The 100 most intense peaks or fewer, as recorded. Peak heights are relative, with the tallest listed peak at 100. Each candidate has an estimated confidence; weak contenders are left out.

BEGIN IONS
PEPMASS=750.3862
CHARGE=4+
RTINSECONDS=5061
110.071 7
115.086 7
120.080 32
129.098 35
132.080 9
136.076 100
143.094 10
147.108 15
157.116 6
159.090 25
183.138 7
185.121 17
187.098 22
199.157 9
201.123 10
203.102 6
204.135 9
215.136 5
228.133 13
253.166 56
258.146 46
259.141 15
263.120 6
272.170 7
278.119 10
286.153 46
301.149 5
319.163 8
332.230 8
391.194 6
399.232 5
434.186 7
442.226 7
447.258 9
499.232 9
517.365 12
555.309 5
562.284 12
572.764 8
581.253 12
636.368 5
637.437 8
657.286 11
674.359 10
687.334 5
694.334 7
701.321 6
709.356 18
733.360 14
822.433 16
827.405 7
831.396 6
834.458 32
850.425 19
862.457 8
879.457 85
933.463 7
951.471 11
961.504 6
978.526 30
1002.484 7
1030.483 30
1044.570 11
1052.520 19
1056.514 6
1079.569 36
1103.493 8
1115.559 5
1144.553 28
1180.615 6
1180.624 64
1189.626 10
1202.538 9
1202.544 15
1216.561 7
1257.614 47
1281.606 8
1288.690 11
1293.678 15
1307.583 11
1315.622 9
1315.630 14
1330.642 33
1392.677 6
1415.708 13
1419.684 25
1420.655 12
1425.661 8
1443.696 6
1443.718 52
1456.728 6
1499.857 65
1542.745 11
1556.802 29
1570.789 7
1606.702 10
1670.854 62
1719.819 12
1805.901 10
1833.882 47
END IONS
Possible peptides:
1. VWLSFTHDTDILNYLTTVGLFDDGKK (99%)
Formula: C139H208N32O42; Monoisotopic mass: 2997.5124 Da; Error: +1.1 ppm; Share of listed intensity explained: 37%
Matched peaks: imm(H) (110.071) | imm(F) (120.080) | imm(Y) (136.076) | imm(W) (159.090) | int TVG (258.146) | b2 (286.153) | int DGK (301.149) | y3 (332.230) | int LNY (391.194) | b3 (399.232) | y4 (447.258) | y5 (562.284) | y6 (709.356) | y7 (822.433) | y8 (879.457) | b25^3 (951.471) | y9-NH3 (961.504) | y9 (978.526) | b17-NH3^2 (1002.484) | y10 (1079.569) | y11 (1180.624) | b10 (1202.544) | y12 (1293.678) | b11 (1315.630) | b13 (1542.745) | y14 (1570.789)

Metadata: Proteins were proteolysed with trypsin.